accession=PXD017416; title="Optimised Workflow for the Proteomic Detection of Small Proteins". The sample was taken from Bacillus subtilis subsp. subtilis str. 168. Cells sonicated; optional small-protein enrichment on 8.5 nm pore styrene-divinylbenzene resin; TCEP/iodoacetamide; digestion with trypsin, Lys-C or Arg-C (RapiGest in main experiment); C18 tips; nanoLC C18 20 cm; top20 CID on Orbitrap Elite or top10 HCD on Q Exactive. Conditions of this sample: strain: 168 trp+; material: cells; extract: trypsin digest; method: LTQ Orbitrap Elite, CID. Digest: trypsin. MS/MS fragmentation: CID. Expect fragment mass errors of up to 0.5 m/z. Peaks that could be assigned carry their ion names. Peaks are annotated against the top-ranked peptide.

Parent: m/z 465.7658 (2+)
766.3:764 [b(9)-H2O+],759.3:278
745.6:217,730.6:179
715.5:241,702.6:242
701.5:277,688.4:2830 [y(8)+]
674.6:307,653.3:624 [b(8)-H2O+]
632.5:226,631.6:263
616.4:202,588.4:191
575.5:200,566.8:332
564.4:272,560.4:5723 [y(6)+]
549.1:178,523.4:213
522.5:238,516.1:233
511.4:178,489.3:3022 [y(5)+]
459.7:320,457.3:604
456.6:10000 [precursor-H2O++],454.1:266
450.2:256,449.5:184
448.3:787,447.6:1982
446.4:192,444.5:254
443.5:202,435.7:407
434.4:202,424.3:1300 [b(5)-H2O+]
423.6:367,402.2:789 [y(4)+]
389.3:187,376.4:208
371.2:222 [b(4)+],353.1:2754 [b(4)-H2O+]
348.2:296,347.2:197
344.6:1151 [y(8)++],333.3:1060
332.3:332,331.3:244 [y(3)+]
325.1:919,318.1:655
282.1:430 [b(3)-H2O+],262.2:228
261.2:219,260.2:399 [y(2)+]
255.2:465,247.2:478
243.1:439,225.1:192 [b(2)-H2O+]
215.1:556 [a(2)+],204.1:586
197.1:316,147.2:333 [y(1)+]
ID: EIGAASAALK
Estimated confidence: 99%
Other contenders: none
Molecular formula: C40H71N11O14; Error: -1.2 ppm; Intensity explained: 65%; Backbone bonds with an ion: 7 of 9; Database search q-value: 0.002; Organism: Bacillus subtilis; Order not shown by the fragments: E1-I2, G3-A4